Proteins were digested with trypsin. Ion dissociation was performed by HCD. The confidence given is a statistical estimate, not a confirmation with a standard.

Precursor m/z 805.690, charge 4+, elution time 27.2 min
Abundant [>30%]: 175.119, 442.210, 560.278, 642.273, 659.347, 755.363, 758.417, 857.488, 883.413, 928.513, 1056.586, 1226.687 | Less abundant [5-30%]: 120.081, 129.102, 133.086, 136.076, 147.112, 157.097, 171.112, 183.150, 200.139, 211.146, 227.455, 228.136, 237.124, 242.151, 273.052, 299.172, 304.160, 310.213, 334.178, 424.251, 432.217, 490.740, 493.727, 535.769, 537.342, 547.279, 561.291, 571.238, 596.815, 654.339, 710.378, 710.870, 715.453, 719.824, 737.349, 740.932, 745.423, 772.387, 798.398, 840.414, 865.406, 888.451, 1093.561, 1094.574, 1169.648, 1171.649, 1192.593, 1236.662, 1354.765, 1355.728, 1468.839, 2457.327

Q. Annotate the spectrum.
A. y1 +R 175.119; y2 +E 304.160; y3 +Q 432.217; y4 +Q 560.278; y5 +V 659.347; y6 +V 758.417; y7 +V 857.488; y8 +A 928.513; y9 +Q 1056.586; y10 +L 1169.648; y11 +G 1226.687; y12 +Q 1354.765; b5 571.238; b6 +A 642.273; b7 +L 755.363; b8 +Q 883.413; b10 +PL 1093.561; b7-18 737.349; b8-18 865.406; a2 157.097; int. GL 171.112; int. PL-28 183.150; int. NL-28 200.139; int. PL 211.146; int. NL 228.136; int. LQ 242.151; int. LQG 299.172; int. PLV 310.213; int. LYG 334.178; int. PLVNL 537.342; immonium Y 136.076

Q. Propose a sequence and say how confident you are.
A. SPQEEALQPLVNLYGLLQGLQAVVVQQER
Chance of being right: 99%
Other contenders: none

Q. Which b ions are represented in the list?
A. b5, b6, b7, b8 and b10.

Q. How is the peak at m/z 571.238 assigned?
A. The peak at m/z 571.238 is b5: the first 5 residues (SPQEE), charge 1+.

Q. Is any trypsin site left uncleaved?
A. Missed cleavages: none.